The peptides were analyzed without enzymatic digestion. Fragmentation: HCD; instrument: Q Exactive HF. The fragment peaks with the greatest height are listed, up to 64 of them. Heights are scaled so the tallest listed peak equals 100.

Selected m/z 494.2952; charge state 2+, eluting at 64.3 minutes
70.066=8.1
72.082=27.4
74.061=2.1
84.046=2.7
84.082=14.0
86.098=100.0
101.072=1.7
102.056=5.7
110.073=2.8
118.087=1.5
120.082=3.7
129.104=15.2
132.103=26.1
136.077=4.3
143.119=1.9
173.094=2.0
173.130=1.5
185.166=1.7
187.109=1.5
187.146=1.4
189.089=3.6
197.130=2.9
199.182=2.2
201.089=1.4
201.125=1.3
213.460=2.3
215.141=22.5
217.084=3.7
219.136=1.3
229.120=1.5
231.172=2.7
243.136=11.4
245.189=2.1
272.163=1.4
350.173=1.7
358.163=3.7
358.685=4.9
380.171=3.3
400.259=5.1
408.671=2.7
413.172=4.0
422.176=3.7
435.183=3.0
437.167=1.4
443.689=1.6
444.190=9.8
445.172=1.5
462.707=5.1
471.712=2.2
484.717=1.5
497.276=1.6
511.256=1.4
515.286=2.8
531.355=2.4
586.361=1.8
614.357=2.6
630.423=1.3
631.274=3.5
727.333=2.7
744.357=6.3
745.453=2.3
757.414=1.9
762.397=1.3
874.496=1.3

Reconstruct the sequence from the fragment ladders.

For precursor m/z 494.2952 and charge 2+: neutral mass 986.576 Da.

With water plus a proton (19.018) as the starting point, the y ladder from the C-terminus reads:
y1 132.103: +113.085 = L/I
y2 231.172: +99.069 = V
y 531.355: +300.183 = an unresolved gap
y 630.423: +99.068 = V
y 745.453: +115.030 = D
y 874.496: +129.043 = E
Whole peptide (MH+) minus the last y ion: 113.09 = L/I

Stepping through the b ions from the N-terminus, beginning from a proton (1.007):
b2 243.136: +242.129 = a gap that may be E + L/I, or K + N (this step gives no order)
b3 358.163: +115.027 = D
b 757.414: +399.251 = an unresolved gap
Gap between the last b ion and the whole peptide (MH+, less water): 212.16 = a gap that may be L/I + V (this step gives no order)

Reading, N- to C-terminus: LEDV[gap 300.183]VL (unresolved stretches are given as masses). Each L may be isoleucine.

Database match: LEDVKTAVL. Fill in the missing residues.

- KTA: calculated 300.180, observed 300.183
The whole peptide comes to 986.565 Da, against 986.576 measured.

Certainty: near certain, 99%
Annotated peaks: imm(V) (72.08); imm(T) (74.06); imm(E-H2O) (84.05); imm(K-NH3) (84.08); imm(L/I) (86.10); imm(E) (102.06); y1 (132.10); internal TA (173.09); a2 (215.14); y2 (231.17); b2 (243.14); internal TAV (272.16); b3 (358.16); internal VKTA (400.26); y5 (531.36); y6 (630.42); y7 (745.45); b7 (757.41); y8 (874.50)